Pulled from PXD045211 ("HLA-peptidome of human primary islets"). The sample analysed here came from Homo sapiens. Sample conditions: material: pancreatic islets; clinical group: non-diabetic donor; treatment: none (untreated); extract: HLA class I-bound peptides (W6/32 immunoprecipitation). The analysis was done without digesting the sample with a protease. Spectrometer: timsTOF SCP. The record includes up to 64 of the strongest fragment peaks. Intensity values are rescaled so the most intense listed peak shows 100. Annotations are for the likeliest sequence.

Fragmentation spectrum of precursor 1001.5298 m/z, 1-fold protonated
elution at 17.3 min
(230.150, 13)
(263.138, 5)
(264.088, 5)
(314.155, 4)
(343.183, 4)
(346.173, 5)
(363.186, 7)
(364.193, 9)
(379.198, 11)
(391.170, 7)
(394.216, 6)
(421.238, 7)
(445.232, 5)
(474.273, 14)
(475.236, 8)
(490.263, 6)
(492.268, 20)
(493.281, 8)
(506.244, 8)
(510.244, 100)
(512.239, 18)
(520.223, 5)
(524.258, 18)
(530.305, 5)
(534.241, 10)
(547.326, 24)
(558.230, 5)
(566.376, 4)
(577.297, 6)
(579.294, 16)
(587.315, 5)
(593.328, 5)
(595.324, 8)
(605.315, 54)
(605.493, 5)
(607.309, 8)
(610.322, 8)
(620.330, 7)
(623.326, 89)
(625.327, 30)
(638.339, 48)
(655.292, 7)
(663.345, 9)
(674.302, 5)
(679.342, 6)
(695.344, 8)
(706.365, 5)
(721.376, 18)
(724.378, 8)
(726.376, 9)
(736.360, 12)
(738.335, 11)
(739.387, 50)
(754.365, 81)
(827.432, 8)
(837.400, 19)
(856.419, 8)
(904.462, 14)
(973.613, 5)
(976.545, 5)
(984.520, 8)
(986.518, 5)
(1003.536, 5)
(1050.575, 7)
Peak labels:
- 230.150: y2-H2O
- 263.138: b2
- 364.193: b3
- 379.198: y3
- 474.273: b4-H2O
- 510.244: y4
- 524.258: YTKM internal
- 595.324: a5
- 605.315: b5-H2O
- 620.330: y5-H2O
- 623.326: b5
- 638.339: y5
- 721.376: y6-H2O
- 726.376: a6
- 736.360: b6-H2O
- 739.387: y6
- 754.365: b6
- 837.400: b7-H2O
Peptide: VYTKMMTK (99%)
Modifications: none
Calculated mass: 1000.5086 Da
Precursor mass error: +13.9 ppm
Matched intensity: 60%
Organism: Homo sapiens
Measured neutral mass: 1000.523 Da
Order not fixed by the main ion series: V1-Y2, T7-K8